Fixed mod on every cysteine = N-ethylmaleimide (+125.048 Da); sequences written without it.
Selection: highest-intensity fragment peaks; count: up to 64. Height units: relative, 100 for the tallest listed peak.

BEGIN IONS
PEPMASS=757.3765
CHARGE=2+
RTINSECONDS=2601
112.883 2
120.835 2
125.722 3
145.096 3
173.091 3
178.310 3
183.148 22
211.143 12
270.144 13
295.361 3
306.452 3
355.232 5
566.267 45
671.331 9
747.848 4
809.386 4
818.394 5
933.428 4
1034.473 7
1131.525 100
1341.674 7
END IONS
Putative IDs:
* TAPIPTDSEELGQR, probability 0.90
PTMs: none
Elemental formula: C63H104N18O25
Calculated monoisotopic mass: 1512.7420 Da
Precursor error: -2.3 ppm
Share of listed intensity explained: 89%
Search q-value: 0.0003
Peaks accounted for:
145.096 → a2
173.091 → b2
183.148 → internal PI-CO
211.143 → internal PI
270.144 → b3
566.267 → y10++
671.331 → y12++
818.394 → y7
933.428 → y8
1034.473 → y9
1131.525 → y10
1341.674 → y12

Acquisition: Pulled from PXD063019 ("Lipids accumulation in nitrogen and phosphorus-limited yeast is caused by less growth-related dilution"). The study covers Yarrowia lipolytica and Rhodotorula toruloides. Peptides were produced with trypsin as the protease. Method used for fragmentation: HCD.